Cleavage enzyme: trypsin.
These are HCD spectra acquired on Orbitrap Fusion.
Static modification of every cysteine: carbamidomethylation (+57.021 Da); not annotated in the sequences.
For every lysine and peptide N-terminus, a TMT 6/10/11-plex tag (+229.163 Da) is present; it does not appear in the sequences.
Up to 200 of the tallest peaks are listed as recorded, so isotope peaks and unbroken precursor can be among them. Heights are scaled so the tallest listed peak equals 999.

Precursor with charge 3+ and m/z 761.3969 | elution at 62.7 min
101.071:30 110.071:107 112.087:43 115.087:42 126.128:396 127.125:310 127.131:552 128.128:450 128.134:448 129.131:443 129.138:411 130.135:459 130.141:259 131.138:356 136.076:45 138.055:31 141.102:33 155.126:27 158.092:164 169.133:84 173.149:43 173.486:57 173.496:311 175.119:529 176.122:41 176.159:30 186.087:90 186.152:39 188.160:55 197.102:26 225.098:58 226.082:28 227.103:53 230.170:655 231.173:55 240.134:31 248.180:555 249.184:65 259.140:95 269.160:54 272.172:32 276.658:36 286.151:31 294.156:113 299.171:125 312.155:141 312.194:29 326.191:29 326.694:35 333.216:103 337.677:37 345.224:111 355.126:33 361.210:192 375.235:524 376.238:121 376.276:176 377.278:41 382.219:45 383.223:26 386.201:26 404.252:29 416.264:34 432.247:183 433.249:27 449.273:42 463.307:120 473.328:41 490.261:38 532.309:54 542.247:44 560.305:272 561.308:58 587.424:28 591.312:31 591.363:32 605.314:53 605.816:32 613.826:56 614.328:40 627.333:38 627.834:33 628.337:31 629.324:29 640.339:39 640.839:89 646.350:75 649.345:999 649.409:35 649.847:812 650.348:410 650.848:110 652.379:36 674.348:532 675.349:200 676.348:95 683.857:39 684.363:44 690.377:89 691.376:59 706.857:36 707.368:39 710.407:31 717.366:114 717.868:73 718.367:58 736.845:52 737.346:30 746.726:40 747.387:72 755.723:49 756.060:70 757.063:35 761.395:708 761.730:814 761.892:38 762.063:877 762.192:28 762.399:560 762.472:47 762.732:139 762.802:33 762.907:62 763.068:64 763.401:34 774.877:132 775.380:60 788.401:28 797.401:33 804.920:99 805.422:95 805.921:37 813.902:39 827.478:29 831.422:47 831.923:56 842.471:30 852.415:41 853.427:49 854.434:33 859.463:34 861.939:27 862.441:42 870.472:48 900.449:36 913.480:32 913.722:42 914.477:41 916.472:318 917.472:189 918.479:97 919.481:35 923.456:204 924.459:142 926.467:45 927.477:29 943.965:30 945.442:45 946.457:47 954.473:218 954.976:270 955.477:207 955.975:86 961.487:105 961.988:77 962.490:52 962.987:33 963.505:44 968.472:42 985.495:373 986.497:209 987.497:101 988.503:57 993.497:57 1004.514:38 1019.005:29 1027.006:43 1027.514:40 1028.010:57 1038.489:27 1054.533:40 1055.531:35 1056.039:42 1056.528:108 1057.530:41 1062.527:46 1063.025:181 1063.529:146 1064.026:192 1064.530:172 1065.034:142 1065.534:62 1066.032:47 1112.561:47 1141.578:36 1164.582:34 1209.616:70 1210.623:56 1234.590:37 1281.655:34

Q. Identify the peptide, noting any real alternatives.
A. MAQNPVDAPGRPEVTDVTR [high]

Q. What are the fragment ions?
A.
  101.07 Imm-Q
  112.09 Imm-R-NH3
  126.13 tag reporter
  127.13 tag reporter
  127.13 tag reporter
  128.13 tag reporter
  128.13 tag reporter
  129.13 tag reporter
  129.14 tag reporter
  130.14 tag reporter
  130.14 tag reporter
  131.14 tag reporter
  158.09 y1-NH3
  175.12 y1
  176.12 y1 M+1
  227.10 PE internal
  230.17 tag ion
  231.17 tag ion M+1
  259.14 y2-NH3
  312.16 PVD internal
  333.22 a1
  361.21 b1
  375.24 y3
  376.24 y3 M+1
  382.22 APGR internal
  404.25 a2
  432.25 b2
  433.25 b2 M+1
  490.26 y4
  532.31 a3
  542.25 PEVTD internal
  560.31 b3
  561.31 b3 M+1
  591.31 y5
  605.31 y11-NH3^2
  605.82 y11-NH3^2 M+1
  613.83 y11^2
  614.33 y11^2 M+1
  640.34 y12-H2O^2
  646.35 a4
  649.35 y12^2
  649.85 y12^2 M+1
  650.35 y12^2 M+2
  650.85 y12^2 M+3
  674.35 b4
  675.35 b4 M+1
  676.35 b4 M+2
  683.86 b11^2
  684.36 b11^2 M+1
  690.38 y6
  691.38 y6 M+1
  706.86 y13^2
  747.39 y14-H2O^2
  755.72 precursor-NH3^3
  756.06 precursor-NH3^3 M+1
  761.40 precursor^3
  761.73 precursor^3 M+1
  762.06 precursor^3 M+2
  762.40 precursor^3 M+3
  804.92 y15^2
  805.42 y15^2 M+1
  805.92 y15^2 M+2
  842.47 a6
  861.94 y16^2
  862.44 y16^2 M+1
  870.47 b6
  916.47 y8
  917.47 y8 M+1
  918.48 y8 M+2
  919.48 y8 M+3
  954.47 b16^2
  954.98 b16^2 M+1
  955.48 b16^2 M+2
  955.98 b16^2 M+3
  961.49 y18^2
  961.99 y18^2 M+1
  962.49 y18^2 M+2
  962.99 y18^2 M+3
  968.47 b7-NH3
  985.50 b7
  986.50 b7 M+1
  987.50 b7 M+2
  988.50 b7 M+3
  1054.53 b18^2
  1056.53 b8
  1057.53 b8 M+1
  1112.56 y10-NH3
  1209.62 y11-NH3
  1210.62 y11-NH3 M+1

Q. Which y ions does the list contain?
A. y1, y3, y4, y5, y6, y8, y11, y12, y13, y15, y16 and y18.

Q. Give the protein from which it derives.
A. Titin (A0A480SN35), residues 23709 to 23727 (shared; other genes: 18).